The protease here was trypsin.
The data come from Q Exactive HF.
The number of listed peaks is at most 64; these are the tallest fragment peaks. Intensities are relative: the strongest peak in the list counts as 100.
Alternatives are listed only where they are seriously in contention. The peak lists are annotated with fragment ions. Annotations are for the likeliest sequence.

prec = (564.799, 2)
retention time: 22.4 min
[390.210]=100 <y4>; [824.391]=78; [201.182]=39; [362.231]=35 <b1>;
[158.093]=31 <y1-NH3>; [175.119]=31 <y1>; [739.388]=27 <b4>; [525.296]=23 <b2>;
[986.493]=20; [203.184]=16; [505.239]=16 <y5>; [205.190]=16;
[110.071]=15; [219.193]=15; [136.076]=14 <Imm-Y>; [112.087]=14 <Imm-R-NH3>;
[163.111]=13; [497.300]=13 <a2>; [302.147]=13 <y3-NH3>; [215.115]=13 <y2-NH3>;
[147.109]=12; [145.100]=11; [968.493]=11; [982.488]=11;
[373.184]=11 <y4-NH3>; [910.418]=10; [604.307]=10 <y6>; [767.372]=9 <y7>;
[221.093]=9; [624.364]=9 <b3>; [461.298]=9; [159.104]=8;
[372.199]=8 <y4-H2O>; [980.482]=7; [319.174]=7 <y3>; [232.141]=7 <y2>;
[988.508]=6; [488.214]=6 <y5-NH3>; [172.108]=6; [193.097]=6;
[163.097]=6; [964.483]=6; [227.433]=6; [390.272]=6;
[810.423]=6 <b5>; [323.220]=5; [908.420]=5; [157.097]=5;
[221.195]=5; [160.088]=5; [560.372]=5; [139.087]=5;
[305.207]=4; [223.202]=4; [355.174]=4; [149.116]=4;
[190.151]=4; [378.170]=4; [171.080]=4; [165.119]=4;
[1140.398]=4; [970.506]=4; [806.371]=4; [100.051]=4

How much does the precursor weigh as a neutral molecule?
(m/z − 1.00728) × 2 = 1127.583 Da.

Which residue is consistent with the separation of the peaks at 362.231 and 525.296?
The gap equals 163.065 and corresponds to tyrosine (Y), which has a residue mass of 163.063.

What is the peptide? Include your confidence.
(itraq8)-GYVDASGR
ID confidence: 99%
Competing matches: nothing close

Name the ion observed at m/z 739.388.
m/z 739.388 represents b4, namely the first 4 residues (GYVD), charge 1+.

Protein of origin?
Sushi domain containing 2 (A0A8C2S9H7), residues 229 to 236; number of other genes with the same peptide: 3.

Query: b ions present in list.
b1, b2, b3, b4 and b5.